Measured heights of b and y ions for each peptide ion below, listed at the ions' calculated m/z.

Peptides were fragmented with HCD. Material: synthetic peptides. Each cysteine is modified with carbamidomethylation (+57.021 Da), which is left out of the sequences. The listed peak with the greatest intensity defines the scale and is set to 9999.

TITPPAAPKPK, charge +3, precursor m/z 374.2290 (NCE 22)
215.139 3798 b2+
235.160 600 y4++
244.166 900 y2+
270.679 100 y5++
316.187 500 b3+
354.724 4099 y7++
403.250 9999 y8++
453.774 9501 y9++
469.313 1999 y4+
510.292 100 b5+
540.350 700 y5+
581.329 400 b6+
611.388 700 y6+
708.440 7099 y7+
805.493 100 y8+

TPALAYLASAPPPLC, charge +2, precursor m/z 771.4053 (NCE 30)
179.048 1800 y1+
199.108 200 b2+
270.145 300 b3+
292.133 500 y2+
383.229 300 b4+
389.185 2300 y3+
454.266 700 b5+
486.238 4899 y4+
583.291 9999 y5+
617.329 1000 b6+
654.328 400 y6+
730.413 1000 b7+
801.451 600 b8+
959.520 500 b10+

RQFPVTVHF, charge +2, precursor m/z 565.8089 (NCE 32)
166.086 1000 y1+
265.148 400 b4++
285.167 200 b2+
303.145 7099 y2+
365.206 500 b6++
402.214 600 y3+
432.235 800 b3+
483.269 1800 b8++
503.261 200 y4+
529.288 200 b4+
628.357 1200 b5+
699.382 300 y6+
729.404 3601 b6+
828.473 9999 b7+